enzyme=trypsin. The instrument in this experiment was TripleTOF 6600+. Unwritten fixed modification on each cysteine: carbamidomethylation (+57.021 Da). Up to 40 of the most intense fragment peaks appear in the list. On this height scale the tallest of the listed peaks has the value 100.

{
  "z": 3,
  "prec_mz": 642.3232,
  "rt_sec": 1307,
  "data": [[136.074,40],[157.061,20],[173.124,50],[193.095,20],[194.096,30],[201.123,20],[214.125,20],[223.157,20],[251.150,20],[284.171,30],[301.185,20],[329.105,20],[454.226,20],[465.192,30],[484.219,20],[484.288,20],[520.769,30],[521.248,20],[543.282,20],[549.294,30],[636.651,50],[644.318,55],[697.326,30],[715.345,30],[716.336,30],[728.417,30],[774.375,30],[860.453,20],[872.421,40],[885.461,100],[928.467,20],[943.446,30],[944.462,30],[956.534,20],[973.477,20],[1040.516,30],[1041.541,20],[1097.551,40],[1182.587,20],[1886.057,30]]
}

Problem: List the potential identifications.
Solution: LHTFTDIGPADLCSIHK [0.99]

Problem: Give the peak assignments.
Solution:
284.171 → y2
484.288 → y4
644.318 → y5
872.421 → y7
1040.516 → y9
520.769 → y9(2+)
1097.551 → y10
251.150 → b2
715.345 → b6
885.461 → b8
697.326 → b6-H2O
223.157 → a2
636.651 → p-NH3(3+)
201.123 → internal SI

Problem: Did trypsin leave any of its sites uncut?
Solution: Missed cleavages: none.

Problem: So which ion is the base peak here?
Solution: m/z 885.461, ion b8, the first 8 residues (LHTFTDIG), charge 1+.

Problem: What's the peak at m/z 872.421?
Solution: The peak at m/z 872.421 belongs to y7, i.e. the last 7 residues (DLCSIHK), charge 1+.

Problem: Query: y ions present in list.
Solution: y2, y4, y5, y7, y9 and y10.